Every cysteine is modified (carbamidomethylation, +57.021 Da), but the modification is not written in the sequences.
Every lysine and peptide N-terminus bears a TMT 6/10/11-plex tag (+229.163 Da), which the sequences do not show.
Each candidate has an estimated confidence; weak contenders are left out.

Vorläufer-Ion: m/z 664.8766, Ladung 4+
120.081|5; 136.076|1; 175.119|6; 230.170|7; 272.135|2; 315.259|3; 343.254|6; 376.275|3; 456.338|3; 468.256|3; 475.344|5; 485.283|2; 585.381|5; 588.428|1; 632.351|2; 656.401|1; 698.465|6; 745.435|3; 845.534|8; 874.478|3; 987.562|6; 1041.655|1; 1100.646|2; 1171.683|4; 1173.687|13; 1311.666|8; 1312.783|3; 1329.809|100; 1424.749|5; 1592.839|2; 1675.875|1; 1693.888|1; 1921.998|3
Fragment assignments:
376.275	y1 +K
475.344	y2 +V
588.428	y3 +I
1311.666	b7
1424.749	b8 +L
1592.839	b10 +PA
1693.888	b11 +T
1921.998	b13 +ID
1675.875	b11-H2O
120.081	imm(F)
136.076	imm(Y)
230.170	intact tag
Leading candidate: DEMAKYDLPATIDFIVK
Confidence: near certain
Other possibilities: none found
Modified residues: only the fixed ones; Molecular formula: C114[13C]12H201N22[15N]3O34S; Explained intensity: 19%; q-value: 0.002; Protein match: Gastric triacylglycerol lipase (LIPF, P07098); Location: 143-159; Protein's organism: Homo sapiens; Measured neutral mass: 2655.477 Da; Specificity: one end was not made by the enzyme; Residues whose order the peaks leave open: D1-D7, P9-A10, I12-D13

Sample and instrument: In terms of species, the sample is from Homo sapiens. Sample conditions: material: esophageal biopsy; multiplexed: Barrett's esophagus, paired adjacent normal and non-Barrett's control biopsies. The peptides come from proteins digested with trypsin. MS used: Q Exactive HF-X. Note that fragments of known charge are reported as if singly charged.